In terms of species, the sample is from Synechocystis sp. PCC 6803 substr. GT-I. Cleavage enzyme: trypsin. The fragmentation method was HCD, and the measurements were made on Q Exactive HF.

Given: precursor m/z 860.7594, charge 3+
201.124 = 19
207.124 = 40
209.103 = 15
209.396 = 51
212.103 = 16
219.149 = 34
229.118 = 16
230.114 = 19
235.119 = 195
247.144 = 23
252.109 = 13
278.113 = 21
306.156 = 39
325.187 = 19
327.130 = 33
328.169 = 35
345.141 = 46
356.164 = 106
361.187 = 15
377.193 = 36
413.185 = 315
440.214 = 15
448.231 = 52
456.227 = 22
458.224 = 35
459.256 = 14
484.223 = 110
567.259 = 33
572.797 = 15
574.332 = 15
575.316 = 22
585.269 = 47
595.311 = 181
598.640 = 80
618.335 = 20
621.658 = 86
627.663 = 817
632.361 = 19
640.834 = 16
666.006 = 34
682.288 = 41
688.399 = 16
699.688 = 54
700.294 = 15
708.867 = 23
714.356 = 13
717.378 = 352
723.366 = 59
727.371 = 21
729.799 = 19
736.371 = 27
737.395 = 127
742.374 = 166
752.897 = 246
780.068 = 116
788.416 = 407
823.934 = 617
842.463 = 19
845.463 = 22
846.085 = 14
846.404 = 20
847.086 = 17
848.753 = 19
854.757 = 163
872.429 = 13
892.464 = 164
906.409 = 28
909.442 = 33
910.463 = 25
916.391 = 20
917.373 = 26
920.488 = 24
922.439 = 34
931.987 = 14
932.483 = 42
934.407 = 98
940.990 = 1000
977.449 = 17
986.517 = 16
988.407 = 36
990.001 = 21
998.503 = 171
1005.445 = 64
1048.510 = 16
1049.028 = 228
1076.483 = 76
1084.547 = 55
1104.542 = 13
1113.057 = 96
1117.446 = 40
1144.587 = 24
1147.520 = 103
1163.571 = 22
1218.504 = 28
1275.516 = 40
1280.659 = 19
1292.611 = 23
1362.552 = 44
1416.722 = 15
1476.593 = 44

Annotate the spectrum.
207.12: int PH-CO
209.10: int HA
212.10: int GAT-H2O
230.11: int GAT
235.12: int PH
306.16: int PHA
328.17: a3
345.14: int GATD
356.16: b3
377.19: int PHAA
413.19: b4
448.23: int PHAAA
456.23: a5
484.22: b5
567.26: b6-H2O
574.33: y6
585.27: b6
682.29: b7-H2O
700.29: b7
708.87: y14-NH3 2+
717.38: y14 2+
737.40: y7
742.37: y23 3+
752.90: y15 2+
780.07: y24 3+
788.42: y16 2+
823.93: y17 2+
854.76: precursor-H2O 3+
892.46: y18 2+
906.41: a9
909.44: y9
916.39: b9-H2O
917.37: b9-NH3
922.44: b19 2+
931.99: y19-H2O 2+
932.48: y19-NH3 2+
934.41: b9
940.99: y19 2+
977.45: a10
998.50: y20 2+
1005.45: b10
1048.51: y10-NH3
1049.03: y21 2+
1076.48: b11
1084.55: y22 2+
1104.54: y23-NH3 2+
1113.06: y23 2+
1147.52: b12
1416.72: y14-NH3

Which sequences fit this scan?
{"(-17.03)-QMIGATDPHAAAPGTIRGDYGVSVGR": "99%"}